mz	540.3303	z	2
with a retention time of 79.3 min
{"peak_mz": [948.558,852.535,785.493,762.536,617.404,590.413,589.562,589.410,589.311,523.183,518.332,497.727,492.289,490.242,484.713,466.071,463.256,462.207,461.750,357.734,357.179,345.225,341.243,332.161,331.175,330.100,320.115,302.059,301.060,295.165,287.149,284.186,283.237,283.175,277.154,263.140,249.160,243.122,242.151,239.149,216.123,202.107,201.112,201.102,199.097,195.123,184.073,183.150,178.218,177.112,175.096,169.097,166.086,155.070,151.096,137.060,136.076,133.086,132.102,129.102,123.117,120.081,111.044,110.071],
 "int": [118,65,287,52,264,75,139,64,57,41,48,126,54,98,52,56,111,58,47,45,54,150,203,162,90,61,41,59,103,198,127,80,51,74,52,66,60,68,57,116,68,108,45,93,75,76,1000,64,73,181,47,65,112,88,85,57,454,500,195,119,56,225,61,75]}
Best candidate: KYLLVPAYI, probability 99%
Precursor error: +3.1 ppm
Bonds covered: 5 of 8
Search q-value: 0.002
Neutral mass: 1078.646 Da
Order not shown by the fragments: K1-L4
Marked peaks: 136.076 imm Y; 785.493 b_7; 617.404 b_5; 295.165 y_2; 132.102 y_1; 332.161 PAY internal; 948.558 b_8; 463.256 y_4; 589.410 a_5; 277.154 y_2-H2O; 518.332 b_4; 357.734 b_6 2+

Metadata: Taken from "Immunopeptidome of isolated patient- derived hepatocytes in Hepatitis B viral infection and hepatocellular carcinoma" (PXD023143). The sample under study is from Homo sapiens. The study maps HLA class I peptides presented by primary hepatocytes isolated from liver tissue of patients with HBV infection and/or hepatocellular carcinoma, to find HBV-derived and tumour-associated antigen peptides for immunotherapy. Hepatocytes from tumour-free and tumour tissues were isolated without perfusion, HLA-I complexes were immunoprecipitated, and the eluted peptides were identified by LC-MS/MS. The analysis was done without digesting the sample with a protease. Fragmentation by HCD; spectra measured on Orbitrap Fusion Lumos.